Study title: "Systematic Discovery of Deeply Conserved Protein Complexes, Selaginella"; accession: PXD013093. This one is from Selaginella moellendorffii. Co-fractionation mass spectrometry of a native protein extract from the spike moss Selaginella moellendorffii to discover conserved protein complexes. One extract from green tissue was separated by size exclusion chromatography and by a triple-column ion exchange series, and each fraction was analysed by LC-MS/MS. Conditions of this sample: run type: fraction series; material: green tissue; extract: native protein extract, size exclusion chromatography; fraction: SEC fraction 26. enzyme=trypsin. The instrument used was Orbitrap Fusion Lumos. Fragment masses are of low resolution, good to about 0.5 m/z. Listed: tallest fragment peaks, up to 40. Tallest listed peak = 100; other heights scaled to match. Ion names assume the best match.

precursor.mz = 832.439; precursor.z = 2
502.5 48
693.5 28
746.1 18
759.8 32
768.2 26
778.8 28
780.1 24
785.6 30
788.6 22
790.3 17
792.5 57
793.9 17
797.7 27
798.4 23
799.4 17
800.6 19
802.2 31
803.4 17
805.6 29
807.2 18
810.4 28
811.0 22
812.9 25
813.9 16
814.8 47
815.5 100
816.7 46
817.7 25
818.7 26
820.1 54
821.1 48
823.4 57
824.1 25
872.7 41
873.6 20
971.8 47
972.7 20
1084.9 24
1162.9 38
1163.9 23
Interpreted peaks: 502.5: y4+; 785.6: y7+ +PAD; 872.7: y8+ +S; 971.8: y9+ +V; 1084.9: y10+ +L; 693.5: b6+; 792.5: b7+ +V; 1162.9: b11+; 823.4: p-H2O++; 873.6: y8+ iso1; 972.7: y9+ iso1; 1163.9: b11+ iso1
Sequence: ITEVHLVSPADPTER (high, 90%)
Molecular formula: C72H118N20O25; Monoisotopic mass: 1662.8577 Da; Share of listed intensity explained: 34%; Backbone bonds with an ion: 5 of 14